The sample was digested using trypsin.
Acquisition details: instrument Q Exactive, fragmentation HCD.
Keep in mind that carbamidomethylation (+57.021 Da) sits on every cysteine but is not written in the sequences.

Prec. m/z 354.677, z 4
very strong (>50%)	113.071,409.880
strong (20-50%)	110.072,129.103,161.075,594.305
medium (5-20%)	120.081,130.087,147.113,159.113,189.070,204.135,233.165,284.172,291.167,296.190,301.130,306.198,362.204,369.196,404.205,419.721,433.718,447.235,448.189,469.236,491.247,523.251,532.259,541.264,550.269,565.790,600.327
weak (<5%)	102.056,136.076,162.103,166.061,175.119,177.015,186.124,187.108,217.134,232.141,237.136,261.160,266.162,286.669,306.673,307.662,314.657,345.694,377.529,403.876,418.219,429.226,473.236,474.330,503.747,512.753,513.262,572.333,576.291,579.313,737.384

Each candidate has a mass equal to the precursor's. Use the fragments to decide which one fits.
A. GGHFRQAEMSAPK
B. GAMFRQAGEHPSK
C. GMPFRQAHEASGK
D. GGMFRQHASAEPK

The answer is GMPFRQAHEASGK, option C. In terms of matched b and y ions, the counts are 1 for A, 1 for B, 10 for C and 2 for D.

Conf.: 99%
Identified fragments: 102.06 (immonium E); 110.07 (immonium H); 120.08 (immonium F); 129.10 (y1-H2O); 130.09 (y1-NH3); 147.11 (y1); 161.08 (a2); 186.12 (y2-H2O); 187.11 (y2-NH3); 189.07 (b2); 204.14 (y2); 291.17 (y3); 307.66 (y11++++); 314.66 (y6++); 362.20 (y4); 377.53 (y10+++); 409.88 (y11+++); 473.24 (y5-H2O); 491.25 (y5); 565.79 (y10++); 600.33 (PFRQA internal); 737.38 (PFRQAH internal)